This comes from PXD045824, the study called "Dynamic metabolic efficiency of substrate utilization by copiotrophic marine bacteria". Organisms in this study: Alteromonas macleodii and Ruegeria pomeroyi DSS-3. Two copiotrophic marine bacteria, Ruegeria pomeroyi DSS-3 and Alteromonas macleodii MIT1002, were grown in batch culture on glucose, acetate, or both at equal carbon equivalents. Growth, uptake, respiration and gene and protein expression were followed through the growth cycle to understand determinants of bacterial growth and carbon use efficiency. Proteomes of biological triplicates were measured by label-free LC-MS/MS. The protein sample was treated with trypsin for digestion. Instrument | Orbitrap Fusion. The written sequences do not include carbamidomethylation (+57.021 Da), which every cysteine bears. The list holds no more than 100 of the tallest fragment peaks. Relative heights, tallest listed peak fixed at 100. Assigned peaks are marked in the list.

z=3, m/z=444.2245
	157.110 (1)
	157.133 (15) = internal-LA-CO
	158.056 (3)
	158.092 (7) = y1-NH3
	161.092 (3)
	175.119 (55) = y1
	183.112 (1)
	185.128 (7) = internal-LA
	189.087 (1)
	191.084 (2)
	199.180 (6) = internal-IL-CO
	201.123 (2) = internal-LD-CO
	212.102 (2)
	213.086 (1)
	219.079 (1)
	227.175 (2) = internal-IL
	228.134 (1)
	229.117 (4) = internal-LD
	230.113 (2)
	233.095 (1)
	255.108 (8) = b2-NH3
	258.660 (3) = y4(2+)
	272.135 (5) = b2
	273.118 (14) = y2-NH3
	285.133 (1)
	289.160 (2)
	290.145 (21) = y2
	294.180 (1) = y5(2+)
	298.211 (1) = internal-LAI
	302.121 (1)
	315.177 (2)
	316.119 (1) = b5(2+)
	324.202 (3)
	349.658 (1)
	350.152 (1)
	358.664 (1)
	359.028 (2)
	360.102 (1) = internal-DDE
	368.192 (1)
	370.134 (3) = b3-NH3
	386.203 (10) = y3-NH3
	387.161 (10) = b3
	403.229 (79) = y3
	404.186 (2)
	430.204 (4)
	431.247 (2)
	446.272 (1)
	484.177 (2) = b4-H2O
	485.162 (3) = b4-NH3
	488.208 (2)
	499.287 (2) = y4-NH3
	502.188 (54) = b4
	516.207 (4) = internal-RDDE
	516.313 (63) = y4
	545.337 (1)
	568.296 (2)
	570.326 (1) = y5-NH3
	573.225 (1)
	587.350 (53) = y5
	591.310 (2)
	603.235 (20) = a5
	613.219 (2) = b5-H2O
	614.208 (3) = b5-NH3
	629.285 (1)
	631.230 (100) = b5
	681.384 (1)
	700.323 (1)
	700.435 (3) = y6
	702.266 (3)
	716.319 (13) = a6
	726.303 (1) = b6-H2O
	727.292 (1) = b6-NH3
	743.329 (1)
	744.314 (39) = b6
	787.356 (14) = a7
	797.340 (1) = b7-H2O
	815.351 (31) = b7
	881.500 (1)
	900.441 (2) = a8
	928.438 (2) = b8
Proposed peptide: DRDDELAILDR - very high, 99%
Modified residues: none | Chemical formula: C54H91N17O22 | Error: -0.6 ppm | Explained intensity: 92% | Backbone bonds with an ion: 9 of 10 | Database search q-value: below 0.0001 | From protein: DNA-directed RNA polymerase subunit beta (rpoB, Q5LMQ5) | Position in protein: 978-988 | Taxon: Ruegeria pomeroyi | Neutral mass: 1329.652 Da